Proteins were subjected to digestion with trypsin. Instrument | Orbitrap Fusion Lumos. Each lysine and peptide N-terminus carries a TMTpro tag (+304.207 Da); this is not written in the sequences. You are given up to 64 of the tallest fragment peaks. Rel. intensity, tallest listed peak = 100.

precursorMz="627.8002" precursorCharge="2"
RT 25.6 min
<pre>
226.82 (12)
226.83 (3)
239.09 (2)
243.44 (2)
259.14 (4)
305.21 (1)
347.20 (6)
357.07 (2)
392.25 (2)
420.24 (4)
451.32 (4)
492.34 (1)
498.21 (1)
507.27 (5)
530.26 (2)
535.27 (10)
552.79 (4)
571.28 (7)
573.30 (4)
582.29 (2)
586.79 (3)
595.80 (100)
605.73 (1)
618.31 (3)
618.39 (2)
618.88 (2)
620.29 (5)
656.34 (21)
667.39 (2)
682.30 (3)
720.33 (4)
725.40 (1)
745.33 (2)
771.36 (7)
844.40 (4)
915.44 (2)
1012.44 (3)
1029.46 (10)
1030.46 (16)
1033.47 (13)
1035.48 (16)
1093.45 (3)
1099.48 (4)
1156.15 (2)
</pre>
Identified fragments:
- 347.20: y3
- 573.30: y5
- 720.33: y6
- 420.24: b1
- 535.27: b2
- 682.30: b3
- 259.14: y2-NH3
- 656.34: y6-CH4SO
- 771.36: y7-CH4SO
- 618.31: b3-CH4SO
- 844.40: b5-CH4SO
- 915.44: b6-CH4SO
- 392.25: a1
- 507.27: a2
- 595.80: precursor-CH4SO^2
- 305.21: whole tag
Candidate: DDM(ox)PEATR
How sure: 0.90
Modified residues: oxidation on M3; Chemical formula: C44[13C]7H84N12[15N]2O20S; Theoretical neutral mass: 1253.5883 Da; Intensity explained: 59%; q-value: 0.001; Precursor neutral mass: 1253.586 Da; Order not fixed by the main ion series: P4-E5, A6-R8